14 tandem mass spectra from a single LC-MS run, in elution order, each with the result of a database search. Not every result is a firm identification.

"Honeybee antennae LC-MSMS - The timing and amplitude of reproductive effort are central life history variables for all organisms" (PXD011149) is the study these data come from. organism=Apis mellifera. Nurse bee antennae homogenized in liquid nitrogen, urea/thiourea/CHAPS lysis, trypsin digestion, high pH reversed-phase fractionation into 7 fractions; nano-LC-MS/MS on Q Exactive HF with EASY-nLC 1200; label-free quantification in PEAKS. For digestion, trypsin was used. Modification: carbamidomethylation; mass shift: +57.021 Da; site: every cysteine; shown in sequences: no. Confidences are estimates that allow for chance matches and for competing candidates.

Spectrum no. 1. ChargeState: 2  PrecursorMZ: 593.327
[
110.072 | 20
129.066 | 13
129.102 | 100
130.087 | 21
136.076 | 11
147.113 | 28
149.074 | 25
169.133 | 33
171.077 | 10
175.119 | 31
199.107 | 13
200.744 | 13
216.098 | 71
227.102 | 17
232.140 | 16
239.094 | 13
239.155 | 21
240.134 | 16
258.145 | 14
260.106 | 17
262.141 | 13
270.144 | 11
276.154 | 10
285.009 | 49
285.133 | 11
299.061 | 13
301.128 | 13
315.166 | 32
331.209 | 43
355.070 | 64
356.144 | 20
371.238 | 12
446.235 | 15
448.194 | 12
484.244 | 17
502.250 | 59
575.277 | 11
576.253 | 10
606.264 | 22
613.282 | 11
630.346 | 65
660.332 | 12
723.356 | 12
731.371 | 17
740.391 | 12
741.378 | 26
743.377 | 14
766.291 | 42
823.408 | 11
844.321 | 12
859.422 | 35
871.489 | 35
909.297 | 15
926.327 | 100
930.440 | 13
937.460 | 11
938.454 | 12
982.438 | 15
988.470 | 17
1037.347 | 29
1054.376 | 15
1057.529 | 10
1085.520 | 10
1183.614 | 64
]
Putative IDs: {"TNVLQPEEKK": "possible"}
Neutral mass: 1184.639 Da
Interpreted peaks: 147.11: y(1) +K | 630.35: y(5) | 871.49: y(7) +LQ | 216.10: b(2) +TN | 315.17: b(3) +V | 129.10: y(1)-H2O | 130.09: y(1)-NH3 | 740.39: y(6)-H2O | 741.38: y(6)-NH3
Likely interfering peptide: VPEQATTEGPR (2+, m/z 592.80): 175.12: y(1) | 660.33: y(6) | 731.37: y(7) | 859.42: y(8) | 988.47: y(9) | 1085.52: y(10)

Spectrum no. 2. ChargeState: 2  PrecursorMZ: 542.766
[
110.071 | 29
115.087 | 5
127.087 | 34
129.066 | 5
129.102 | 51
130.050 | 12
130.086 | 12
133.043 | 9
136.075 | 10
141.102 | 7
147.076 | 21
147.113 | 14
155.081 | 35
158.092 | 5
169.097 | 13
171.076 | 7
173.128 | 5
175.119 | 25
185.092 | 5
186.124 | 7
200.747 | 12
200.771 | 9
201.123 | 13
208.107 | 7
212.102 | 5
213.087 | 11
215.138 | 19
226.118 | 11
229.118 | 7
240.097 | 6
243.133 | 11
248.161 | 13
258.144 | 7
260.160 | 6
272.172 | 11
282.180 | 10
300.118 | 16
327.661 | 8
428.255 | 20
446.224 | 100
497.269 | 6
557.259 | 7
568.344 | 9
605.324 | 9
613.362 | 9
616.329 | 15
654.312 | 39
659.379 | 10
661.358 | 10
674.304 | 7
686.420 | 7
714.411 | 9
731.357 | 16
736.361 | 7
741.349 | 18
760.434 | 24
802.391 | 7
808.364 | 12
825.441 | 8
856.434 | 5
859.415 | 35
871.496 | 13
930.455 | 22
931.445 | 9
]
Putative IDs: {"ETLSPGGHMR": "likely"}
Neutral mass: 1083.517 Da
Interpreted peaks: 175.12: y(1) +R | 557.26: y(5) | 654.31: y(6) +P | 327.66: y(6)²⁺ | 741.35: y(7) +S | 158.09: y(1)-NH3 | 213.09: b(2)-H2O | 110.07: imm H

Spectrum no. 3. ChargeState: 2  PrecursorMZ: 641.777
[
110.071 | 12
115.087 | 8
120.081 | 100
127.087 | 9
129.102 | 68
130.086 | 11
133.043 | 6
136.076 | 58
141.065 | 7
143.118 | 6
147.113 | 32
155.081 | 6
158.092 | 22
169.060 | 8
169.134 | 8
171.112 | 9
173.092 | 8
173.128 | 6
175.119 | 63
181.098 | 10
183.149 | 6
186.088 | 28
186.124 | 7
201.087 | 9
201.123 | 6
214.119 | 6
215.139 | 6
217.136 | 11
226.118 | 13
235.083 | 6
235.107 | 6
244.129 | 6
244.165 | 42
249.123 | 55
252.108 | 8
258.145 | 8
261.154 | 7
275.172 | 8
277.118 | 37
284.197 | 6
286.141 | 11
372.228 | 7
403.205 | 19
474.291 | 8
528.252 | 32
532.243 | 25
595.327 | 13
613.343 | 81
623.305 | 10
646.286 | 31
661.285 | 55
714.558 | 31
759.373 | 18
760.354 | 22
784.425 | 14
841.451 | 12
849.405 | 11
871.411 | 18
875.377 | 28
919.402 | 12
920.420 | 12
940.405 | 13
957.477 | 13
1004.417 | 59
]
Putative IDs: {"AEYCLENNNR": "probable"}
Taxon: Apis mellifera | Neutral mass: 1281.539 Da
Interpreted peaks: 175.12: y(1) +R | 403.21: y(3) +NN | 646.29: y(5) +EN | 759.37: y(6) +L | 919.40: y(7) +C | 201.09: b(2) +AE | 158.09: y(1)-NH3 | 173.09: a(2) | 133.04: imm C(cam) | 136.08: imm Y

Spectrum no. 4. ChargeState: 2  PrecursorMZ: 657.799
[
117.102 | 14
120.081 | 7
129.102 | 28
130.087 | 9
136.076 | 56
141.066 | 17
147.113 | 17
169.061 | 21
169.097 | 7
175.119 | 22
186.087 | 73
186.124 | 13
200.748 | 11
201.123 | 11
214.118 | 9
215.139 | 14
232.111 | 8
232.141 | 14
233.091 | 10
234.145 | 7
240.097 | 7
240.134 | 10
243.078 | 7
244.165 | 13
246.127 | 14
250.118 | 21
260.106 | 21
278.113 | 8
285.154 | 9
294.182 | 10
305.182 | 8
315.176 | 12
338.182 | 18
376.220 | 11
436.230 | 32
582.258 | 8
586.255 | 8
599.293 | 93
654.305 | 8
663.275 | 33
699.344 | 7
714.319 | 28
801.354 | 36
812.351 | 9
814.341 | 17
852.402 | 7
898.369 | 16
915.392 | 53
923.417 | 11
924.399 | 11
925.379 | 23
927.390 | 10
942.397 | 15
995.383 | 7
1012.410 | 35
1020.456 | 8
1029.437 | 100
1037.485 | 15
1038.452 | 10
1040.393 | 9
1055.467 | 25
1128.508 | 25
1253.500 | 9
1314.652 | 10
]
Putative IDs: {"VCLQCYDAASK": "probable"}
Taxon: Apis mellifera | Neutral mass: 1313.583 Da
Interpreted peaks: 147.11: y(1) +K | 234.15: y(2) +S | 305.18: y(3) +A | 376.22: y(4) +A | 246.13: y(5)²⁺ +D | 654.31: y(6) +Y | 814.34: y(7) +C | 942.40: y(8) +Q | 260.11: b(2) +VC | 129.10: y(1)-H2O | 130.09: y(1)-NH3 | 925.38: y(8)-NH3 | 1038.45: y(9)-NH3 | 232.11: a(2) | 136.08: imm Y
Likely interfering peptide: ANVNNSDYGFGR (2+, m/z 657.30): 175.12: y(1) | 186.09: b(2) | 232.14: y(2) | 285.15: b(3) | 436.23: y(4) | 599.29: y(5) | 714.32: y(6) | 801.35: y(7) | 915.39: y(8) | 1029.44: y(9) | 1128.51: y(10)

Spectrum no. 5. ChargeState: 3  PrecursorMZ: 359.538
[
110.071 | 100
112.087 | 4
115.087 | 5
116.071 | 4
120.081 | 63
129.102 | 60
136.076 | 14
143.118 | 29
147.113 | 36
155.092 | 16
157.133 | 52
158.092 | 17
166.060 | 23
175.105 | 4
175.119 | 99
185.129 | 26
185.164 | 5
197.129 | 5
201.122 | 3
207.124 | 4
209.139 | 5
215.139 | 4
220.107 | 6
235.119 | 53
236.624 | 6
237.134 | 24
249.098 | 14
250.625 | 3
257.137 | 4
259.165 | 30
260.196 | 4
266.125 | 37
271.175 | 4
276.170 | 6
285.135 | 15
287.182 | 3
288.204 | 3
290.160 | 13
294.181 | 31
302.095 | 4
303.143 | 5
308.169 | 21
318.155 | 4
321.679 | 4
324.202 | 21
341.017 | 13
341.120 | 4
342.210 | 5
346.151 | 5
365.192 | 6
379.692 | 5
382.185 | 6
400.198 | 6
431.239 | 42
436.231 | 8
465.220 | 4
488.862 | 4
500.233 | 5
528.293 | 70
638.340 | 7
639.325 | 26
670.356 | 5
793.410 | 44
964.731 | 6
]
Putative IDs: {"LAVHQPHFK": "probable"}
Taxon: Apis mellifera | Neutral mass: 1075.592 Da
Interpreted peaks: 147.11: y(1) +K | 294.18: y(2) +F | 431.24: y(3) +H | 528.29: y(4) +P | 793.41: y(6) +HQ | 185.13: b(2) +LA | 129.10: y(1)-H2O | 276.17: y(2)-H2O | 639.33: y(5)-NH3 | 157.13: a(2) | 207.12: int(PH-CO) | 209.14: int(VH-CO) | 235.12: int(PH) | 237.13: int(VH) | 266.13: int(HQ) | 285.14: int(HF) | 308.17: int(AVH) | 365.19: int(VHQ) | 382.19: int(PHF) | 436.23: int(AVHQ) | 500.23: int(HQPH) | 110.07: imm H | 120.08: imm F

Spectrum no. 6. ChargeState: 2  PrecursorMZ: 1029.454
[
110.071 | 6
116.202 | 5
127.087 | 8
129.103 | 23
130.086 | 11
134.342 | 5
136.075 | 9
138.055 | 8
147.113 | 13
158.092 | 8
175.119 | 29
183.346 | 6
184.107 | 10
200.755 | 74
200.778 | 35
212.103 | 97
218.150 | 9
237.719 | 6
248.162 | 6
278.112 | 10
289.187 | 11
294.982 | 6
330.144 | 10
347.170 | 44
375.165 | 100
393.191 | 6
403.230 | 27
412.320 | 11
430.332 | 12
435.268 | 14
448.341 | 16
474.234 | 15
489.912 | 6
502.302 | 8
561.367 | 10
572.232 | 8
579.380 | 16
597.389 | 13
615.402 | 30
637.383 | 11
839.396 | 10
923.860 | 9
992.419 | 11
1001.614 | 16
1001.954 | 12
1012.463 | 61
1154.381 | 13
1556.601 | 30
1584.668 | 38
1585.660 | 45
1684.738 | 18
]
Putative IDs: none found
Neutral mass: 2056.893 Da

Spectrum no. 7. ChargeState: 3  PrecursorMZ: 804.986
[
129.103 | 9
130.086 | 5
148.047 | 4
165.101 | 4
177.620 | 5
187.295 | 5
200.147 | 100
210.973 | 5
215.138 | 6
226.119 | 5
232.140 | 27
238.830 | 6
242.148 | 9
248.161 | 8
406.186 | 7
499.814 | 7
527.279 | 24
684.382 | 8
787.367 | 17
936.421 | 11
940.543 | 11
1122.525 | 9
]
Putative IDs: no peptide assigned
Neutral mass: 2411.936 Da

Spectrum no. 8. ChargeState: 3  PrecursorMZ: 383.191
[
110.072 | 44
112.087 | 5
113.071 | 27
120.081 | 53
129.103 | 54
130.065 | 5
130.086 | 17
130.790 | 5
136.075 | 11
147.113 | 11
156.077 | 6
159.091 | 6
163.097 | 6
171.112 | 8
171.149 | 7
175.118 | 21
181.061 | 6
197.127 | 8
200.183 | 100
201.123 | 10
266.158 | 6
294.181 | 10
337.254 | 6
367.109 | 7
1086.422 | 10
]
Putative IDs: unidentified
Neutral mass: 1146.551 Da

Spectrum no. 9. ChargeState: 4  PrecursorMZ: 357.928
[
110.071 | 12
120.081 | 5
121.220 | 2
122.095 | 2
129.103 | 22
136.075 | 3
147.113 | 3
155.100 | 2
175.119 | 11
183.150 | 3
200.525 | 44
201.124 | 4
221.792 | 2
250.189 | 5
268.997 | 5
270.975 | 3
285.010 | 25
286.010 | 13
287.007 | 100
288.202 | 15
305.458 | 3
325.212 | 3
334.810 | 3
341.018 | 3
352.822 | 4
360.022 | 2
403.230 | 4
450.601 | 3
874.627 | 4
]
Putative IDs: unassigned
Neutral mass: 1427.683 Da

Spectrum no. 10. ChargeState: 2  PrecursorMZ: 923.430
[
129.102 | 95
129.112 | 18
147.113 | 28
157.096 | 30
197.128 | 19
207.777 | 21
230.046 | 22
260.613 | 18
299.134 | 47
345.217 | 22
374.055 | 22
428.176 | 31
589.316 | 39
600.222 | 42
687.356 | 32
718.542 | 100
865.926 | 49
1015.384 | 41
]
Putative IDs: not identified
Neutral mass: 1844.845 Da

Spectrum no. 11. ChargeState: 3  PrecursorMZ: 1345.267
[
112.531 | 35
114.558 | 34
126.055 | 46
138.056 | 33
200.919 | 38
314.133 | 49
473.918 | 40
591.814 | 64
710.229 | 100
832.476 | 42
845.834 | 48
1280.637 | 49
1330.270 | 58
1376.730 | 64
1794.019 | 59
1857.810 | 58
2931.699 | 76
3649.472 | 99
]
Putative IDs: no reliable match
Neutral mass: 4032.779 Da

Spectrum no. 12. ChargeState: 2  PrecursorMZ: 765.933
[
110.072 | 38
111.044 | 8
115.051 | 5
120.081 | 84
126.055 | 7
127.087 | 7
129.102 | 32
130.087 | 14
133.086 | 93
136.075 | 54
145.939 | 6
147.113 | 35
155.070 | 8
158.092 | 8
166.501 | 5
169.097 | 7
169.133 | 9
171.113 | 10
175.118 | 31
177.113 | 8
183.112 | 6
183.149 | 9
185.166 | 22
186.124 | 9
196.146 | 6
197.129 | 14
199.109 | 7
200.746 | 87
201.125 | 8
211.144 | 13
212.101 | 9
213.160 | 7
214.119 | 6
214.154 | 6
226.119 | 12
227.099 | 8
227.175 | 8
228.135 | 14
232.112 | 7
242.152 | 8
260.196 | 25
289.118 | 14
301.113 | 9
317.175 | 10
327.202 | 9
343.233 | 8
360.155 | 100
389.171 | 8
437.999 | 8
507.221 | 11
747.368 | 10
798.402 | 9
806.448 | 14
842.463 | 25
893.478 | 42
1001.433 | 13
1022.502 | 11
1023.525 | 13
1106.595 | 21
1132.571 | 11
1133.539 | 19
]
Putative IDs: no confident match
Neutral mass: 1529.851 Da

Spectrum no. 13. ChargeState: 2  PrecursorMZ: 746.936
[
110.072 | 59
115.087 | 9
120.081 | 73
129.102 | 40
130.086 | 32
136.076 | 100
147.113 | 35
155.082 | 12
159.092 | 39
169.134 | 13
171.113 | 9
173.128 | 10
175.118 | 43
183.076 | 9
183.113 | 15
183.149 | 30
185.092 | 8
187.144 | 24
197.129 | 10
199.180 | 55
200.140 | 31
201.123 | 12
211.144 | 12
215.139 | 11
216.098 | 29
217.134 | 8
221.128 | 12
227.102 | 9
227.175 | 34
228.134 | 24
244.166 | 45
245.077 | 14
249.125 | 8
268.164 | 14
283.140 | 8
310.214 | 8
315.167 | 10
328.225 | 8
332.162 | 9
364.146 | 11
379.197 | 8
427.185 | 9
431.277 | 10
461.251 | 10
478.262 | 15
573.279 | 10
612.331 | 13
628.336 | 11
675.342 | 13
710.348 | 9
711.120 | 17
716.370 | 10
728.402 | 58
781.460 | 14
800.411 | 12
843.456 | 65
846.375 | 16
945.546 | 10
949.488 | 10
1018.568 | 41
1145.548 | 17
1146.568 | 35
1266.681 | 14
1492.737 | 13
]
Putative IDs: {"LLTFDLTTSQLLK": "possible"}
Neutral mass: 1491.857 Da
Interpreted peaks: 147.11: y(1) +K | 1018.57: y(9) | 1266.68: y(11) +TF | 227.18: b(2) +LL | 328.23: b(3) +T | 129.10: y(1)-H2O | 130.09: y(1)-NH3 | 310.21: b(3)-H2O | 199.18: a(2) | 120.08: imm F

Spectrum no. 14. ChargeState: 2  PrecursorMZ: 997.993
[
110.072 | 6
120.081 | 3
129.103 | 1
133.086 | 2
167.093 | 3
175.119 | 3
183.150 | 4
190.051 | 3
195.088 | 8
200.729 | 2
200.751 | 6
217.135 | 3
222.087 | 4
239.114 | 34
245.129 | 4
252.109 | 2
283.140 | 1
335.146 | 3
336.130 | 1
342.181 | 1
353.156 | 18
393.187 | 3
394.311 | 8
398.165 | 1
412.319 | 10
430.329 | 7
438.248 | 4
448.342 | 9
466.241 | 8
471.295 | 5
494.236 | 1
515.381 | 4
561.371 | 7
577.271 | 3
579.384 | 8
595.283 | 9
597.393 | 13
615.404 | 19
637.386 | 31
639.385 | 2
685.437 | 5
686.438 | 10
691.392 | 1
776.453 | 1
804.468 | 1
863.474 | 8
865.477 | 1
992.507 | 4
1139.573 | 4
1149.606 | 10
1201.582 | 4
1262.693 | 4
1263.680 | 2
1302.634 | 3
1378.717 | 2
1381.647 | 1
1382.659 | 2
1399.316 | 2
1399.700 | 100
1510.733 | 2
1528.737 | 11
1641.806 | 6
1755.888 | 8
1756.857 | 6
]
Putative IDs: no peptide assigned
Neutral mass: 1993.971 Da